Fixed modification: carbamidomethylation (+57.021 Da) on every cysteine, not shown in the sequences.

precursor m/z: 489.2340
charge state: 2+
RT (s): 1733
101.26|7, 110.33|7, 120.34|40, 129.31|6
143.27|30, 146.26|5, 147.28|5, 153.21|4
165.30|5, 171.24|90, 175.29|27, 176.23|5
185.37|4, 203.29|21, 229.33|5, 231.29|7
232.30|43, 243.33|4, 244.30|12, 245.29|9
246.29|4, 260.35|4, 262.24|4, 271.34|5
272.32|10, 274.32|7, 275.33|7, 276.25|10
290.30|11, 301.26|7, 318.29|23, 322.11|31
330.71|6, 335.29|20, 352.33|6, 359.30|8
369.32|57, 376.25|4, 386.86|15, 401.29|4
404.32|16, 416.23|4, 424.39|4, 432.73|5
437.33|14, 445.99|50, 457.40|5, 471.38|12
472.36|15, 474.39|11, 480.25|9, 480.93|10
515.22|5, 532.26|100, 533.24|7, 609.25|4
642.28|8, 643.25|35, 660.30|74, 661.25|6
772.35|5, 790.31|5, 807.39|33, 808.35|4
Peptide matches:
* [+26.0157]-SGFQYHGR | highly likely, 90%
Calculated monoisotopic mass: 976.4515 Da | Matched intensity: 58% | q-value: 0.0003 | Precursor neutral mass: 976.453 Da | Order not fixed by the main ion series: S1-G2
Peak identities: [(110.33, "immonium H"), (120.34, "immonium F"), (143.27, "a2"), (153.21, "b2-H2O"), (171.24, "b2"), (175.29, "y1"), (232.30, "y2"), (290.30, "a3"), (318.29, "b3"), (352.33, "y3-NH3"), (369.32, "y3"), (404.32, "y6++"), (480.25, "prec-H2O++"), (532.26, "y4"), (533.24, "y4 isotope"), (609.25, "b5"), (660.30, "y5"), (661.25, "y5 isotope"), (807.39, "y6"), (808.35, "y6 isotope")]

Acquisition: Source species: Salmonella phage SPN3US. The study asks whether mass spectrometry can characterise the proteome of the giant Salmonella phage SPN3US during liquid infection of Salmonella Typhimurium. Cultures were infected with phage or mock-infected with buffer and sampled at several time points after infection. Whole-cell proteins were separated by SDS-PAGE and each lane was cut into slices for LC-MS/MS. Proteins were proteolysed with trypsin. Note that the instrument was Orbitrap Fusion Lumos. Low-resolution MS/MS; allow 0.5 m/z on fragment masses.